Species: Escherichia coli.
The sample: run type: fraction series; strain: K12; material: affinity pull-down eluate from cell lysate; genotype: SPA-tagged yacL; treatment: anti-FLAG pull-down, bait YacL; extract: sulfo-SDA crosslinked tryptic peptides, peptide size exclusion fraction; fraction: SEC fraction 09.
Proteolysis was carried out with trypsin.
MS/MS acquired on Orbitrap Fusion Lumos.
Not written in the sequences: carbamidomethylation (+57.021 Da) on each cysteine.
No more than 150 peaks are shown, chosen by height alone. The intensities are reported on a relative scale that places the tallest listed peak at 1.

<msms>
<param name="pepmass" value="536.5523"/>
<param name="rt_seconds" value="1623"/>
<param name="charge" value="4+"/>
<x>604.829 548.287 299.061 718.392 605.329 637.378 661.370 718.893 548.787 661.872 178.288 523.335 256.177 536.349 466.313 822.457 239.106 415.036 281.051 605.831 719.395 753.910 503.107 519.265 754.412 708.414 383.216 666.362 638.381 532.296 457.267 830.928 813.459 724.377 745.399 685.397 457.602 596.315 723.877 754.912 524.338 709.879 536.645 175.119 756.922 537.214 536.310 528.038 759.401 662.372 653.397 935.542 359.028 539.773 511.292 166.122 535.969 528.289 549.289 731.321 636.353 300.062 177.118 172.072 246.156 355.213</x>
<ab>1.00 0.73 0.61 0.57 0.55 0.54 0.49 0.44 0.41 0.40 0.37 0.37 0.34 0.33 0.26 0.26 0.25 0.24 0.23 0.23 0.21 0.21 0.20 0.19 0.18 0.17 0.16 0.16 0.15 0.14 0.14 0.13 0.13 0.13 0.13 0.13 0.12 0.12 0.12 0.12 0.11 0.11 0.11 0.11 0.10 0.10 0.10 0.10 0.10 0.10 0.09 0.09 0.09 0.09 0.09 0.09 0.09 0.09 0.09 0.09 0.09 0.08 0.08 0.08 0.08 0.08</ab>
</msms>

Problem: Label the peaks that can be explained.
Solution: {"175.119": "y1", "246.156": "y2", "383.216": "y3", "548.287": "y9 2+", "604.829": "y10 2+", "661.370": "y11 2+", "718.392": "y12 2+", "753.910": "y13 2+", "256.177": "b2", "177.118": "b3 2+", "466.313": "b4", "523.335": "b5", "637.378": "b6", "708.414": "b7", "822.457": "b8", "935.542": "b9", "539.773": "y9-NH3 2+", "596.315": "y10-NH3 2+", "709.879": "y12-NH3 2+", "745.399": "y13-NH3 2+", "830.928": "y15-NH3 2+", "532.296": "prec-NH3 4+", "172.072": "int(GN)", "524.338": "b5 isotope", "548.787": "y9 2+ isotope", "549.289": "y9 2+ 2nd isotope", "605.329": "y10 2+ isotope", "605.831": "y10 2+ 2nd isotope", "638.381": "b6 isotope", "661.872": "y11 2+ isotope", "662.372": "y11 2+ 2nd isotope", "718.893": "y12 2+ isotope", "719.395": "y12 2+ 2nd isotope", "754.412": "y13 2+ isotope", "754.912": "y13 2+ 2nd isotope"}

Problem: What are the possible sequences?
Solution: RVPLGNANLIGREELQHAR (confidence 0.99)